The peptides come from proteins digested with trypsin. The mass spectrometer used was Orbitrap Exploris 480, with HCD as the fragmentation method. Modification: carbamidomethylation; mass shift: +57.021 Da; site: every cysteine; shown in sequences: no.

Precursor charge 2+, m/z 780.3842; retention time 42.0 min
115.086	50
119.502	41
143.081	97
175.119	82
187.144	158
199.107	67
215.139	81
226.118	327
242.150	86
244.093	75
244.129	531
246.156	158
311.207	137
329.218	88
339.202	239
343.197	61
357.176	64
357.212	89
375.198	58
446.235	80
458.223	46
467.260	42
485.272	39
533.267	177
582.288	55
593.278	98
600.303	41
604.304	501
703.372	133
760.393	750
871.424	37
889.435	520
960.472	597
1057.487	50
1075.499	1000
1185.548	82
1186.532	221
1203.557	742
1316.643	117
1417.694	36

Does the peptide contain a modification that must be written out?
No, there is none to report.

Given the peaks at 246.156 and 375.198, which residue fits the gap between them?
Difference 129.042, in line with glutamate (E) (residue mass 129.043).

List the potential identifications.
AATLQDAEGVASAEAR (prob. 99%)

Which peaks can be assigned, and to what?
y1+ (175.119), y2+ (246.156), y3+ (375.198), y4+ (446.235), y5+ (533.267), y6+ (604.304), y7+ (703.372), y8+ (760.393), y9+ (889.435), y10+ (960.472), y11+ (1075.499), y12+ (1203.557), y13+ (1316.643), y14+ (1417.694), b2+ (143.081), b3+ (244.129), b4+ (357.212), b5+ (485.272), b6+ (600.303), y9-H2O+ (871.424), y11-H2O+ (1057.487), y12-H2O+ (1185.548), y12-NH3+ (1186.532), y12-H2O++ (593.278), b3-H2O+ (226.118), b4-H2O+ (339.202), b5-H2O+ (467.260), b6-H2O+ (582.288), a2+ (115.086), a4+ (329.218), internal TL-CO (187.144), internal TL (215.139), internal LQ (242.150), internal QD (244.093), internal TLQ (343.197), internal LQD (357.176), internal TLQD (458.223)

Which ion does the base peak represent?
The peak at m/z 1075.499 is assigned to y11+, which represents the last 11 residues (DAEGVASAEAR), charge 1+.

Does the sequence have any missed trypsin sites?
No, none.

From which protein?
Seed maturation protein PM24 (PM24, Q9SEL0, Glycine max), residues 217 to 232.